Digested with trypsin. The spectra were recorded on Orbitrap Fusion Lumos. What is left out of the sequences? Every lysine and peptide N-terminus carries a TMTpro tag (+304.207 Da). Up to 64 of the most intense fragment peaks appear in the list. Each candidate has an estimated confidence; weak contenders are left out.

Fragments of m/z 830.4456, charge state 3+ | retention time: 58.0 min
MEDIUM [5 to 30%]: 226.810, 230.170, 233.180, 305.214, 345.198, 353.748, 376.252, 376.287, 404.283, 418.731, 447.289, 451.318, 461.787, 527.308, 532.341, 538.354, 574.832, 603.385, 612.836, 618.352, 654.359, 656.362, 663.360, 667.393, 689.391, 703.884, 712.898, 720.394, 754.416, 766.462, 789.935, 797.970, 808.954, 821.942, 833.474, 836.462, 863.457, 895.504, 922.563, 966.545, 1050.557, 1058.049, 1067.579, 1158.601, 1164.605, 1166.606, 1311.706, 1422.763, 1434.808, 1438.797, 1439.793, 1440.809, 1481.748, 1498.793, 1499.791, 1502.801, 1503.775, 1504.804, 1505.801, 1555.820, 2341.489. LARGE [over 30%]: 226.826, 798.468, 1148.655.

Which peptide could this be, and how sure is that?
AAGNAFVDQYPETDVKR (prob. 0.99)

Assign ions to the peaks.
305.214 is intact tag, 353.748 is y3(2+), 376.252 is b1, 447.289 is b2, 461.787 is y5(2+), 574.832 is y7(2+), 618.352 is b4, 656.362 is y8(2+), 689.391 is b5, 720.394 is y9(2+), 836.462 is b6, 922.563 is y5, 1050.557 is b8, 1148.655 is y7, 1311.706 is y8, 1422.763 is y9-NH3, 1439.793 is y9

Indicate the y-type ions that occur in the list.
y3, y5, y7, y8 and y9.

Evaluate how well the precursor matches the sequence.
We calculate m/z 830.4475, so the error is -2.3 ppm.

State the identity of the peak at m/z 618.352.
m/z: 618.352 | Ion: b4 | Description: the first 4 residues (AAGN), charge 1+

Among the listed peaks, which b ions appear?
b1, b2, b4, b5, b6 and b8.